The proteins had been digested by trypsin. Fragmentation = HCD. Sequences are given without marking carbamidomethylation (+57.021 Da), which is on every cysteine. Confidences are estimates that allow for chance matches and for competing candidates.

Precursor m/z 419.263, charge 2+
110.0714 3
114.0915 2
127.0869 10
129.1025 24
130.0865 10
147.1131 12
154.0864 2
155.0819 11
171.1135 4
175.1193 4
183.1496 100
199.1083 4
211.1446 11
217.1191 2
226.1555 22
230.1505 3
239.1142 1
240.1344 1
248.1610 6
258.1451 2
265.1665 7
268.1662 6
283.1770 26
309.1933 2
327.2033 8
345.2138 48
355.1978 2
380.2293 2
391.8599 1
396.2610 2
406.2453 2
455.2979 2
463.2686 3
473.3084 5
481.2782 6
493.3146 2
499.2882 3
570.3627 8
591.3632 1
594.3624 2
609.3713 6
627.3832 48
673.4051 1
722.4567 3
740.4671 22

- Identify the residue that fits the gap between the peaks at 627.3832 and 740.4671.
  The gap equals 113.0839 and corresponds to leucine or isoleucine (L/I), which has a residue mass of 113.0841.

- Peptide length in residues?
  Residues: 8.

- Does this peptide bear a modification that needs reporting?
  No, there is none to report.

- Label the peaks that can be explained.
  147.1131 → y1+ +K
248.1610 → y2+ +T
345.2138 → y3+ +P
473.3084 → y4+ +K
570.3627 → y5+ +P
627.3832 → y6+ +G
740.4671 → y7+ +I
211.1446 → b2+ +PI
268.1662 → b3+ +G
493.3146 → b5+ +PK
129.1025 → y1-H2O+
130.0865 → y1-NH3+
230.1505 → y2-H2O+
327.2033 → y3-H2O+
455.2979 → y4-H2O+
609.3713 → y6-H2O+
722.4567 → y7-H2O+
673.4051 → b7-H2O+
183.1496 → a2+
127.0869 → int GP-CO
155.0819 → int GP
171.1135 → int IG
199.1083 → int PT
226.1555 → int PK
283.1770 → int GPK
380.2293 → int GPKP
396.2610 → int IGPK

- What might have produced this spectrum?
  PIGPKPTK
Probability correct: 0.99

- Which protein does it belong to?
  Monocarboxylate transporter 1 (SLC16A1, P53985), residues 197 to 204.